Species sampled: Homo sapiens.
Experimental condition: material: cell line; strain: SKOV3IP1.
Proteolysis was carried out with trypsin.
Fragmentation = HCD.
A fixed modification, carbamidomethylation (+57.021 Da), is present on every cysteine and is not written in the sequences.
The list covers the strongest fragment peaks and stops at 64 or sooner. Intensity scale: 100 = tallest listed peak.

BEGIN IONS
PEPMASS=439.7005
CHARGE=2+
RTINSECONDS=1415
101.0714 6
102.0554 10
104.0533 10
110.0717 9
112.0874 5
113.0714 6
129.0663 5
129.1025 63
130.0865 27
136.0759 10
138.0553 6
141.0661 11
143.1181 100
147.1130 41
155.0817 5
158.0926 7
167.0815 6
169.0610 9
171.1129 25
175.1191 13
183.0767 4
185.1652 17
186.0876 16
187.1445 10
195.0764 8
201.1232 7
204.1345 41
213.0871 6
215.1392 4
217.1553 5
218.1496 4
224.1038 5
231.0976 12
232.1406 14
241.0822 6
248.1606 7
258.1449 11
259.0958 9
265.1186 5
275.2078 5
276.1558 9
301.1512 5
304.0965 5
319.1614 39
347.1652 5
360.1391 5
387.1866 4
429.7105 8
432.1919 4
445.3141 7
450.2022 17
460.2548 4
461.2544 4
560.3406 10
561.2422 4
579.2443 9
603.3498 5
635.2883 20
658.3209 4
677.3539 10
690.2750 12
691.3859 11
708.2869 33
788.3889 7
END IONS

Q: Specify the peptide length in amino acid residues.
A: Length: 8 residues.

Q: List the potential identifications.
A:
1. AVEEMN(+0.98)GK | firm

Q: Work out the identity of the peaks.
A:
ion	m/z
y1	147.11
y2	204.13
y3	319.16
y4	450.20
y5	579.24
y6	708.29
b2	171.11
y1-H2O	129.10
y1-NH3	130.09
y3-H2O	301.15
y4-H2O	432.19
y6-H2O	690.28
a2	143.12
int(MN(+0.98)G)	304.10
imm E	102.06
imm M	104.05